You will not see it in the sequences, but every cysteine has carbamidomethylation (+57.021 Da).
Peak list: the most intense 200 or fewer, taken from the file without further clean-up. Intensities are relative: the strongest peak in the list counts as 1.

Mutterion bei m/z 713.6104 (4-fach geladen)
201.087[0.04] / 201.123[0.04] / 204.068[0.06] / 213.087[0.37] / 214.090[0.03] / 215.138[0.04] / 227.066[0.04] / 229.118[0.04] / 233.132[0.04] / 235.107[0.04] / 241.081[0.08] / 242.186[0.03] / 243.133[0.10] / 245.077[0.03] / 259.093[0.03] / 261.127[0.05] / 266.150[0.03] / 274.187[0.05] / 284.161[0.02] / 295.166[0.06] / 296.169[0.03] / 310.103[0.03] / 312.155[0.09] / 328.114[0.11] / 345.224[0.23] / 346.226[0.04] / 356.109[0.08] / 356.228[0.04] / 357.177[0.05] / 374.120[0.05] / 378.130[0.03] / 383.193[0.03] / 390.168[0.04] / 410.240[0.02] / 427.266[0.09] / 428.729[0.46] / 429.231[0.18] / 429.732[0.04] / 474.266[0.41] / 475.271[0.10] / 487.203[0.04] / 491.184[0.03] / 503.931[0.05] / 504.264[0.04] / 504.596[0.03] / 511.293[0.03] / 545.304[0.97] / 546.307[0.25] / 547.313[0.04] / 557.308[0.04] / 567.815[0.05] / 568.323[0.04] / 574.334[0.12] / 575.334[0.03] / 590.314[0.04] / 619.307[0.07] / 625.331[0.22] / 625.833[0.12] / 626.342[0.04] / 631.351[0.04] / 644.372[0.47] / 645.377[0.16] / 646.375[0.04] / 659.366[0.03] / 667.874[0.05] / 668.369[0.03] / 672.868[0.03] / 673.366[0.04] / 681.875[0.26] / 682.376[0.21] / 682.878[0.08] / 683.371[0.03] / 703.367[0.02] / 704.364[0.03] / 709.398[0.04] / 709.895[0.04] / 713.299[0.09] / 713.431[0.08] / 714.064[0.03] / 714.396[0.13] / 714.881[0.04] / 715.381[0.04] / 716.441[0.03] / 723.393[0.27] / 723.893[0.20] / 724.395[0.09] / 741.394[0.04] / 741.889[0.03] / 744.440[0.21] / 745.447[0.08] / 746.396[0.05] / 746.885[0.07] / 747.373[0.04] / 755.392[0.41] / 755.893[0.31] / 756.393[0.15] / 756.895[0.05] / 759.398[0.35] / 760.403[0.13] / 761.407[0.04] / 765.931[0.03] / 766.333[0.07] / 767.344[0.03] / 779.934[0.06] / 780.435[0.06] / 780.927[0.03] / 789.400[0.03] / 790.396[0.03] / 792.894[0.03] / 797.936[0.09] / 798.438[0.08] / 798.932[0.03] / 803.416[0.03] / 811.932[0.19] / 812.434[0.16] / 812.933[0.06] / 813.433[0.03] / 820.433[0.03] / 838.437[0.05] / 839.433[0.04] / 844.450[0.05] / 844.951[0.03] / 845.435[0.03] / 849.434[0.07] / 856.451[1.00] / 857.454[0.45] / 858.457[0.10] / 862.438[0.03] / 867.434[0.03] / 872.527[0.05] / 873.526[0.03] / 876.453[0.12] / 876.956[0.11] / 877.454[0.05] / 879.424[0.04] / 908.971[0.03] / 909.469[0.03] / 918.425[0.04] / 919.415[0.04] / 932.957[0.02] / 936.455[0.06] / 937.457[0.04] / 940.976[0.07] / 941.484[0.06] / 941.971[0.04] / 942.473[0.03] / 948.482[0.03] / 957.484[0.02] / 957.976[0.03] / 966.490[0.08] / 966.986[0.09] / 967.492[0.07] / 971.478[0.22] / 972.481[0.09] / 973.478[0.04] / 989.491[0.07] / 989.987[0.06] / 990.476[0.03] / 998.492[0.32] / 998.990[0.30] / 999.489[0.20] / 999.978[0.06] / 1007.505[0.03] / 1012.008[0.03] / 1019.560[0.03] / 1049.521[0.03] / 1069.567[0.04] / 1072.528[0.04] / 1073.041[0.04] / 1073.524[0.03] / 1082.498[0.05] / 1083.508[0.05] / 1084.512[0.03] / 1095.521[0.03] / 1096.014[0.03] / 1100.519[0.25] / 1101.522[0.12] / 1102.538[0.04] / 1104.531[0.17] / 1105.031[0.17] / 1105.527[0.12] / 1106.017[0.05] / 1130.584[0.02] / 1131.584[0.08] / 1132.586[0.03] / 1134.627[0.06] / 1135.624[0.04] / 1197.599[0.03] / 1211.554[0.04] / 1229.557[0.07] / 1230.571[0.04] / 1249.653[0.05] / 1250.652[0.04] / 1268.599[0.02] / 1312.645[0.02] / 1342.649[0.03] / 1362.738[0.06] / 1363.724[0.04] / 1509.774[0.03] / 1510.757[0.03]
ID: KLNAFGLKFDDLM(+15.99)IEEDPDVAEAVR (confidence 99%)
PTMs: oxidation on M13 | Calculated mass: 2850.4110 Da | Matched intensity: 76% | Bonds covered: 21 of 24 | Protein: Ubiquinol cytochrome c reductase subunit QCR7 (QCR, D8LK78) | Species: Ectocarpus siliculosus | Measured neutral mass: 2850.412 Da | Order not shown by the fragments: K1-L2, F9-D10, V24-R25
What each peak is: 201.087 int. AE, 201.123 int. DL-CO, 213.087 int. DP, 214.090 int. DP 13C, 215.138 int. IE-CO, 227.066 int. ED-H2O, 229.118 int. DL, 233.132 int. LM(+15.99)-CO, 241.081 int. EE-H2O, 242.186 b2, 243.133 int. IE, 245.077 int. ED, 259.093 int. EE, 261.127 int. LM(+15.99), 274.187 y2, 312.155 int. PDV, 328.114 int. DPD, 345.224 y3, 346.226 y3 13C, 356.109 int. EED-H2O, 356.228 b3, 374.120 int. EED, 378.130 int. FDD, 383.193 int. PDVA, 390.168 int. M(+15.99)IE, 410.240 b4-NH3, 427.266 b4, 428.729 y8^2+, 429.231 y8^2+ 13C, 429.732 y8^2+ 13C2, 474.266 y4, 475.271 y4 13C, 487.203 int. IEED, 503.931 b13^3+, 504.264 b13^3+ 13C, 504.596 b13^3+ 13C2, 545.304 y5, 546.307 y5 13C, 547.313 y5 13C2, 557.308 b5-NH3, 567.815 b10^2+, 574.334 b5, 575.334 b5 13C, 625.331 b11^2+, 625.833 b11^2+ 13C, 631.351 b6, 644.372 y6, 645.377 y6 13C, 646.375 y6 13C2, 672.868 b12-H2O^2+, 673.366 b12-NH3^2+, 681.875 b12^2+, 682.376 b12^2+ 13C, 682.878 b12^2+ 13C2, 716.441 a7, 741.394 y7-H2O, 744.440 b7, 745.447 b7 13C, 755.392 b13^2+, 755.893 b13^2+ 13C, 756.393 b13^2+ 13C2, 756.895 b13^2+ 13C3, 759.398 y7, 760.403 y7 13C, 761.407 y7 13C2, 803.416 b14-NH3^2+, 811.932 b14^2+, 812.434 b14^2+ 13C, 812.933 b14^2+ 13C2, 813.433 b14^2+ 13C3, 838.437 y8-H2O, 839.433 y8-H2O 13C, 856.451 y8, 857.454 y8 13C, 858.457 y8 13C2, 872.527 b8, 873.526 b8 13C, 876.453 b15^2+, 876.956 b15^2+ 13C, 877.454 b15^2+ 13C2, 940.976 b16^2+, 941.484 b16^2+ 13C, 971.478 y9, 972.481 y9 13C, 973.478 y9 13C2, 989.491 b17-H2O^2+, 989.987 b17-H2O^2+ 13C, 998.492 b17^2+, 998.990 b17^2+ 13C, 999.489 b17^2+ 13C2, 1095.521 b19-H2O^2+, 1096.014 b19-H2O^2+ 13C, 1100.519 y10, 1101.522 y10 13C, 1104.531 b19^2+, 1105.031 b19^2+ 13C, 1105.527 b19^2+ 13C2, 1134.627 b10, 1135.624 b10 13C, 1211.554 y11-H2O, 1229.557 y11, 1230.571 y11 13C, 1249.653 b11, 1250.652 b11 13C, 1342.649 y12, 1362.738 b12, 1509.774 b13

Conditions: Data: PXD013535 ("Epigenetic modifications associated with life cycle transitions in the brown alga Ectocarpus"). This sample is of Ectocarpus siliculosus origin. Conditions of this sample: strain: Ec32; material: histones from isolated nuclei; extract: acid-extracted histones, SDS-PAGE gel band, protease digest. The proteins underwent trypsin digestion. Acquisition: HCD on Q Exactive HF-X.